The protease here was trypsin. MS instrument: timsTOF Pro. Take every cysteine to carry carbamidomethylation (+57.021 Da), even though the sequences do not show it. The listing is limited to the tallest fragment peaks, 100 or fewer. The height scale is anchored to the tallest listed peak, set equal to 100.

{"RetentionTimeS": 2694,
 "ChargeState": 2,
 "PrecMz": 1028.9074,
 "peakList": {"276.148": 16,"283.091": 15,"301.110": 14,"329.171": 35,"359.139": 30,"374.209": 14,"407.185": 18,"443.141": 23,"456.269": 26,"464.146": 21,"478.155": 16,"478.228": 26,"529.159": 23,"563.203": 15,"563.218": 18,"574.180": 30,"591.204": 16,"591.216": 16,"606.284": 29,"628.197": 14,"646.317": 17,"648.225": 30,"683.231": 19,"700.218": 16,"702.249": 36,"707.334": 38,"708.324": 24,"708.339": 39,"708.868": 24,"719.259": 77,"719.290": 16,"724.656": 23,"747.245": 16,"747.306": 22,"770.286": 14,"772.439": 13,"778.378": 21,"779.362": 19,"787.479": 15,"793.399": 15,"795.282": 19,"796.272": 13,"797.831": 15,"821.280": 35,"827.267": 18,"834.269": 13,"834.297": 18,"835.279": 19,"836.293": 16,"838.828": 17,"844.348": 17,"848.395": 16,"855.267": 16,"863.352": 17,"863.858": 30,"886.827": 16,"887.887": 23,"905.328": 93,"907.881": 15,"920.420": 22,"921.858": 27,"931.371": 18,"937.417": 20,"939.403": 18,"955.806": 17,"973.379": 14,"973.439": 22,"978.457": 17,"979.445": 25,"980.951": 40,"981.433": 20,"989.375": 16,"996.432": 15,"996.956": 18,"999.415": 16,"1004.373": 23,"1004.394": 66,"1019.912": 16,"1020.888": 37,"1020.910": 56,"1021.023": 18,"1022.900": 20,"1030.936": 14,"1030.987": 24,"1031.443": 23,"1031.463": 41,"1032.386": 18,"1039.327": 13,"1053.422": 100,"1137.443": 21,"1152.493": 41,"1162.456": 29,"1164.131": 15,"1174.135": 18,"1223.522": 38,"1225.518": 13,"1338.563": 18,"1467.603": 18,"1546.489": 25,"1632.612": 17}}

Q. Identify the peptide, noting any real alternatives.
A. SEDMQQDAVDCATQAMEK (99%)

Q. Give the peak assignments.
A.
- y(2), 276.148
- y(3), 407.185
- y(4), 478.228
- b(5)-NH3, 574.180
- b(5), 591.204
- y(5), 606.284
- b(6)-NH3, 702.249
- y(6), 707.334
- b(6), 719.259
- y(7), 778.378
- y(14)^2, 797.831
- b(7), 834.297
- y(15)^2, 863.352
- y(15)^2 isotope, 863.858
- b(8), 905.328
- b(9), 1004.394
- precursor-H2O^2, 1019.912
- y(9), 1053.422
- y(10), 1152.493
- y(11), 1223.522
- y(12), 1338.563
- b(15)-H2O, 1632.612

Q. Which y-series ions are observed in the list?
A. y2, y3, y4, y5, y6, y7, y9, y10, y11, y12, y14 and y15.

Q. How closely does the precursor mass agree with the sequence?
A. Calculated m/z 1028.9165 implies an error of -8.8 ppm.

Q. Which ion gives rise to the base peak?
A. m/z 1053.422 is y(9): the last 9 residues (DCATQAMEK), charge 1+.